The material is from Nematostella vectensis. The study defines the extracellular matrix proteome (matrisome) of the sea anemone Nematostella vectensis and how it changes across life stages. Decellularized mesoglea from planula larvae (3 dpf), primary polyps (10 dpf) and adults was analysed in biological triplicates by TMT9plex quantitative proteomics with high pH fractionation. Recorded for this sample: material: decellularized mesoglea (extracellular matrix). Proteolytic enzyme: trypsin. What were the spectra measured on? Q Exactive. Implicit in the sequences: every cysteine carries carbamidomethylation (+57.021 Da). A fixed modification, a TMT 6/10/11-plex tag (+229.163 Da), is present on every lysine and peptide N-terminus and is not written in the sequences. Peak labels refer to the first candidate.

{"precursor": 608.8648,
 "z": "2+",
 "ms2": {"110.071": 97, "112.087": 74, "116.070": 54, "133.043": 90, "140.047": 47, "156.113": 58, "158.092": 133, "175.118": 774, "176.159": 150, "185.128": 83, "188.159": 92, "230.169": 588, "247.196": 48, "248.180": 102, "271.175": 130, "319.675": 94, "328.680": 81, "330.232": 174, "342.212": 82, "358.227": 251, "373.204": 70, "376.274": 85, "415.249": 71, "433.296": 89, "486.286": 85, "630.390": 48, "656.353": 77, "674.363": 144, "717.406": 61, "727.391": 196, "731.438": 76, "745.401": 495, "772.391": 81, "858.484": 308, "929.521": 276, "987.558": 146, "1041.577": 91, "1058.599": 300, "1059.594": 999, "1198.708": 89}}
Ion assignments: imm(R-NH3) (112.087); y1-NH3+ (158.092); y1+ (175.118); int AI (185.128); intact tag (230.169); y2-NH3+ (271.175); a1+ (330.232); y3-NH3+ (342.212); b1+ (358.227); int TSAI (373.204); b2+ (415.249); b3+ (486.286); y6+ (630.390); b5-H2O+ (656.353); b5+ (674.363); a6+ (717.406); b6-H2O+ (727.391); y7+ (731.438); b6+ (745.401); b7+ (858.484); b8+ (929.521)
Suggested sequence: QGATSAIALR (0.99)
Elemental formula: C49[13C]4H94N15[15N]O16
Calculated monoisotopic mass: 1215.7138 Da
Matched intensity: 60%
Backbone bonds with an ion: 9 of 9
Protein match: Uncharacterized protein (NEMVEDRAFT_v1g238064, A7RGF1)
Position in protein: 280-289
Residues the ladder does not order: none